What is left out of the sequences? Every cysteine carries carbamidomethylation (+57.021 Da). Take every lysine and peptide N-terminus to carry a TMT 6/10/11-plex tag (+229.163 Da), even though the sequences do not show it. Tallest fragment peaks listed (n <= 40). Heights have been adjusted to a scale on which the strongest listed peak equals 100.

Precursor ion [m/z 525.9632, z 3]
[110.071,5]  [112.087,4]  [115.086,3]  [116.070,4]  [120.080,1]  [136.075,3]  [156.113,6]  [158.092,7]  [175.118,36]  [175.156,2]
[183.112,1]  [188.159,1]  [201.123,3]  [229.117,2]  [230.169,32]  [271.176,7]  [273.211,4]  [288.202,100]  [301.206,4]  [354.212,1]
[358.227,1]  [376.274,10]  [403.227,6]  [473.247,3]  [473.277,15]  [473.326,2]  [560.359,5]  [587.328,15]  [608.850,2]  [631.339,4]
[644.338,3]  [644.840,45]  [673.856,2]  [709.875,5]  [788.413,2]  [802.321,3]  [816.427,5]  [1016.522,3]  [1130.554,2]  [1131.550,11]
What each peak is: y1 +R = 175.118, y2 +I = 288.202, y3 +D = 403.227, y5 +ID = 631.339, b1 +A = 301.206, b2 +G = 358.227, b5(2+) +DKD = 473.277, b7(2+) +ID = 587.328, b8(2+) +D = 644.840, y1-NH3 = 158.092, y2-NH3 = 271.176, a1 = 273.211, int. DI-CO = 201.123, int. DI = 229.117, imm(R-NH3) = 112.087, tag ion = 230.169
Peptide: AGDKDIDDIR
Conf.: very strong
Modifications: only the fixed ones; Chemical formula: C61[13C]8H116N16[15N]2O23; Calculated monoisotopic mass: 1574.8670 Da; Share of listed intensity explained: 77%; Cleavages seen: 6 of 9

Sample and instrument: Species sampled: Chlamydomonas reinhardtii. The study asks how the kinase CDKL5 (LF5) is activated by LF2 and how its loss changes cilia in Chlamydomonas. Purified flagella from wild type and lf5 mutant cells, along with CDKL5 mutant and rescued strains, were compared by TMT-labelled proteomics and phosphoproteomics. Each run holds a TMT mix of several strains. Conditions of this sample: method: TMT 6-plex, Q Exactive Plus. Enzymatic digestion was performed using trypsin. The peptide ions were fragmented by HCD.